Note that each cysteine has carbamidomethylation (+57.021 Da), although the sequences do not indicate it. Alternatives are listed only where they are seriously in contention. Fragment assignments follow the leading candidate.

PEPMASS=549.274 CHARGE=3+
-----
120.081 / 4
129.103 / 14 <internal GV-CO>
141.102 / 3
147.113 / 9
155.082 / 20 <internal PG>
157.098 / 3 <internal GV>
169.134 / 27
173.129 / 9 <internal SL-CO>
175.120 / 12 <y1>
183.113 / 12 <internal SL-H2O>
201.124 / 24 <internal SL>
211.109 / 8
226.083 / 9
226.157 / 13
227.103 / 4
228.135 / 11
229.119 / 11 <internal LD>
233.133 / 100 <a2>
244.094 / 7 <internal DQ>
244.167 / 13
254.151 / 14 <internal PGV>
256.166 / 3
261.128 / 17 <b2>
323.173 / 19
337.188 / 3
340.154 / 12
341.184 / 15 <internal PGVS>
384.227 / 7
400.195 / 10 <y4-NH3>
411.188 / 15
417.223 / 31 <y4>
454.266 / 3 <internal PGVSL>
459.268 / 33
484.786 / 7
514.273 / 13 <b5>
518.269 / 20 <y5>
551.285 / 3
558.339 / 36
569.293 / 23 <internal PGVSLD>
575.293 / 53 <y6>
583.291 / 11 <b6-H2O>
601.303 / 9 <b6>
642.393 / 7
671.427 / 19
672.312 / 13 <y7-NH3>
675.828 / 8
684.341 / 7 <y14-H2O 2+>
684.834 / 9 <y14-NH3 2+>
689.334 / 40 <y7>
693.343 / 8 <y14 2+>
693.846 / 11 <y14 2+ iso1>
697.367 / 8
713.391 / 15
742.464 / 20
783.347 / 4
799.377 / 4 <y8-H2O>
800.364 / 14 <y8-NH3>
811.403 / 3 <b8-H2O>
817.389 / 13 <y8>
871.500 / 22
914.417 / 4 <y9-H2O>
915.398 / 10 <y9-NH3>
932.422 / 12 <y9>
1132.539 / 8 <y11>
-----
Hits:
1) M(ox)IPGVSLDQNGTGNAR (almost certain)
Mods: oxidation on M1
Monoisotopic mass: 1644.7890 Da
Bonds covered: 10 of 15
Organism: Homo sapiens
Measured neutral mass: 1644.800 Da

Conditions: The sample originates from Homo sapiens. Fragmentation method: HCD.